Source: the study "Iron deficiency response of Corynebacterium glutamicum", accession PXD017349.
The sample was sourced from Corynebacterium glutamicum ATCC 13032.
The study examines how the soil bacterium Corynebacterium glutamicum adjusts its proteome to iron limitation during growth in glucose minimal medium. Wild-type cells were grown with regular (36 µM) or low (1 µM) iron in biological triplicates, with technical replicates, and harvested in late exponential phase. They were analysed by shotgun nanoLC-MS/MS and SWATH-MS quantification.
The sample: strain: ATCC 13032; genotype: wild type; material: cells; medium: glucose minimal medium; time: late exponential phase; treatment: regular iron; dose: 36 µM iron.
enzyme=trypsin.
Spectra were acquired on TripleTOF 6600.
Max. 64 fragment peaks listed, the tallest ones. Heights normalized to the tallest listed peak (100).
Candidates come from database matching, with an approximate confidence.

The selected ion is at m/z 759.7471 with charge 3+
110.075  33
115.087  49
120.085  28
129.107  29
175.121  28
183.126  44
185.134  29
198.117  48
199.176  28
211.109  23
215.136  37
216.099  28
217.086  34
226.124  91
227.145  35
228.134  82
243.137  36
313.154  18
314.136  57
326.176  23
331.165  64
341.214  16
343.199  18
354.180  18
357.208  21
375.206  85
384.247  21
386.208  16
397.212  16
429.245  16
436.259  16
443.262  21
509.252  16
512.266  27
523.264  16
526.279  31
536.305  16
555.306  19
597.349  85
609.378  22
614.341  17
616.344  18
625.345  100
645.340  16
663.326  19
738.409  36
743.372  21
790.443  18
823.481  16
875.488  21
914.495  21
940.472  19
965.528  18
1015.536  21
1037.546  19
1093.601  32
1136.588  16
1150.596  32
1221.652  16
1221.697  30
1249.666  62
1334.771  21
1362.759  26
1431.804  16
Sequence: INFLHPKDAGGVLLEITQPQS
ID confidence: 90%
Chemical formula: C103H165N27O31
Precursor mass error: +1.3 ppm
Matched intensity: 42%
Cleavages seen: 9 of 20
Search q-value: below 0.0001
Protein match: Lactoylglutathione lyase and related lyases (Cgl1217, Q8NR47)
Organism: Corynebacterium glutamicum
Neutral mass: 2276.219 Da
Residues the ladder does not order: I1-N2, L4-H5, P6-D8, A9-G11, E15-Q18, P19-S21
Interpreted peaks: {"625.345": "b(5)", "597.349": "a(5)", "375.206": "b(3)", "228.134": "b(2)", "331.165": "y(3)", "1249.666": "b(12)", "314.136": "y(3)-NH3", "738.409": "b(14)^2", "217.086": "y(2)-NH3", "1150.596": "b(11)", "216.099": "y(2)-H2O", "512.266": "internal NFLH", "1362.759": "b(13)", "211.109": "b(2)-NH3", "313.154": "y(3)-H2O", "343.199": "internal ITQ", "354.180": "internal QPQ", "965.528": "b(8)", "616.344": "b(12)-H2O^2"}